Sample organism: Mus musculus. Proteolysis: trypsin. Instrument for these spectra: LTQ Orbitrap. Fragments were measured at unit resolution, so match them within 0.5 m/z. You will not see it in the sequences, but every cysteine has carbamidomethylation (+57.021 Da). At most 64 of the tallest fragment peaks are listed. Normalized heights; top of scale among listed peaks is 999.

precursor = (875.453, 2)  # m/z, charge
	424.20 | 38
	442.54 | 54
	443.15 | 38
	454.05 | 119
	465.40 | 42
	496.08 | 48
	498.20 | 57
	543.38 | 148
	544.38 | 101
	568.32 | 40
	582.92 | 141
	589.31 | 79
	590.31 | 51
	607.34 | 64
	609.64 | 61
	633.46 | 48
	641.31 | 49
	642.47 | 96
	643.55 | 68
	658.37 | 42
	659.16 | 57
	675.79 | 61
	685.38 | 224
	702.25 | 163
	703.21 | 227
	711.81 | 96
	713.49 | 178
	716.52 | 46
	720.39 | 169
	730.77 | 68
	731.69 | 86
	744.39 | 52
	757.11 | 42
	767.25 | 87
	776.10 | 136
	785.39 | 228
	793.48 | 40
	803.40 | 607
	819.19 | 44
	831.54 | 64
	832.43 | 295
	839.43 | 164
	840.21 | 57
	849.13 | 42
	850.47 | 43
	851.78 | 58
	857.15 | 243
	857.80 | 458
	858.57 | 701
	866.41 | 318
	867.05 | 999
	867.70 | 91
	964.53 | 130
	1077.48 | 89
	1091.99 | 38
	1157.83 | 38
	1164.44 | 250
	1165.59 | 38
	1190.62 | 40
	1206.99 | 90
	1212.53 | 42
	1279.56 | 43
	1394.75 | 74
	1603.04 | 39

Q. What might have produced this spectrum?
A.
1) QASLADSLNHAVGFASR[+6.0201] | 99%

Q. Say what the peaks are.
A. 543.38 [y(5)+], 568.32 [b(6)-H2O+], 582.92 [y(11)++], 642.47 [y(6)+], 713.49 [y(7)+], 776.10 [y(15)++], 785.39 [b(16)++], 832.43 [y(8)-H2O+], 850.47 [y(8)+], 866.41 [prec-H2O++], 964.53 [y(9)+], 1190.62 [b(12)-NH3+], 1394.75 [b(14)-NH3+]

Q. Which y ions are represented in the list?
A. y5, y6, y7, y8, y9, y11 and y15.

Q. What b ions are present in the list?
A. b16.